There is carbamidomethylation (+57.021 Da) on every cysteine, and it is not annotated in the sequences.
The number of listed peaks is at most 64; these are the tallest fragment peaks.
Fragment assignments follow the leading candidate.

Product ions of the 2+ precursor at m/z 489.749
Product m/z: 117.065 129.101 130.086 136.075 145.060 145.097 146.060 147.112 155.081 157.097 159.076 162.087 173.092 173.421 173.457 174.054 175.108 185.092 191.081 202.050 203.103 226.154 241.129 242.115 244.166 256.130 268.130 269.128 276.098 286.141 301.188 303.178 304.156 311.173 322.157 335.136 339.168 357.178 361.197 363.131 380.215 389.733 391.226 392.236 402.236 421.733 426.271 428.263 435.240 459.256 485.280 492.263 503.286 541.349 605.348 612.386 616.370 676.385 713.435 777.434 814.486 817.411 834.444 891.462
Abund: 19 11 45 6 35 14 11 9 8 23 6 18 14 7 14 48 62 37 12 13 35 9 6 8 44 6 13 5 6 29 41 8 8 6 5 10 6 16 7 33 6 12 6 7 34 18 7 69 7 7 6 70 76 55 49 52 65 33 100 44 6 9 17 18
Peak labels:
| m/z | ion |
|---|---|
| 147.112 | y1 +K |
| 244.166 | y2 +P |
| 301.188 | y3 +G |
| 402.236 | y4 +T |
| 503.286 | y5 +T |
| 616.370 | y6 +I |
| 834.444 | y7 +W[Dioxidation] |
| 891.462 | y8 +G |
| 145.060 | b2 +SG |
| 363.131 | b3 +W[Dioxidation] |
| 129.101 | y1-H2O |
| 130.086 | y1-NH3 |
| 226.154 | y2-H2O |
| 485.280 | y5-H2O |
| 817.411 | y7-NH3 |
| 117.065 | a2 |
| 335.136 | a3 |
| 256.130 | internal TGP |
| 357.178 | internal TTGP |
Proposed peptide: SGW[Dioxidation]ITTGPK (confidence 90%)
PTMs: dioxidation on W3; Molecular formula: C43H67N11O15; Calculated monoisotopic mass: 977.4818 Da; Explained intensity: 34%; Backbone bonds with an ion: 8 of 8; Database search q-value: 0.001; Protein: DegT/DnrJ/EryC1/StrS aminotransferase family protein (HMPREF0397_1958, D5RFH3); Location: 33-41; Species: Fusobacterium nucleatum; Order taken from the database: none

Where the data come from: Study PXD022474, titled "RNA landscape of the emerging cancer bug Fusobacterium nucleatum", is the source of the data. Taxon: Fusobacterium nucleatum subsp. nucleatum ATCC 23726. Conditions of this sample: strain: ATCC 23726. Proteins were proteolysed with trypsin. Setup: Orbitrap Fusion, HCD.